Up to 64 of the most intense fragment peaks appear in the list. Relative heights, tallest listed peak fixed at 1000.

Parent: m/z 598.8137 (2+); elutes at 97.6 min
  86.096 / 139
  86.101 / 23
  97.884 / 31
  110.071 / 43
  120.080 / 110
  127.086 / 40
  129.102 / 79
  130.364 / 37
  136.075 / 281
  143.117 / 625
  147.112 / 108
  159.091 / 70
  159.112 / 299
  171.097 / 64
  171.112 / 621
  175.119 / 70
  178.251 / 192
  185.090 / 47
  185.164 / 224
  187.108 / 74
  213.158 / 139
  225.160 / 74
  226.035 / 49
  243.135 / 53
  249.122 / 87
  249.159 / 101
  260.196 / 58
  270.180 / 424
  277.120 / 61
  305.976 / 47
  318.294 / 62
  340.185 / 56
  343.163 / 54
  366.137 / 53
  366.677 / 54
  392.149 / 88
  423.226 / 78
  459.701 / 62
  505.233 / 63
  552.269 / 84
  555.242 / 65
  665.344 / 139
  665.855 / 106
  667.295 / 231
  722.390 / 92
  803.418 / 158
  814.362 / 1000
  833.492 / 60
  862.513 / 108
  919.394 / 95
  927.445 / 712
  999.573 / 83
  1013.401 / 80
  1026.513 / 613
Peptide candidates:
1) AVVLFDEFEK, very high, 99%
Modified residues: none
Monoisotopic mass: 1195.6125 Da
Precursor error: +0.3 ppm
Explained intensity: 63%
Bonds covered: 7 of 9
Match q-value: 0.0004
Order not shown by the fragments: A1-V2, F8-E9
Peaks accounted for: 147.112 y1 | 423.226 y3 | 552.269 y4 | 667.295 y5 | 814.362 y6 | 927.445 y7 | 1026.513 y8 | 171.112 b2 | 270.180 b3 | 129.102 y1-18 | 143.117 a2 | 185.164 VL-28 internal | 213.158 VL internal | 249.122 EF-28 internal | 277.120 EF internal | 86.096 imm. L/I | 120.080 imm. F

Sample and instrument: Sample details: organism: Saccharomyces cerevisiae. Proteins were subjected to digestion with trypsin. The data were collected using HCD fragmentation.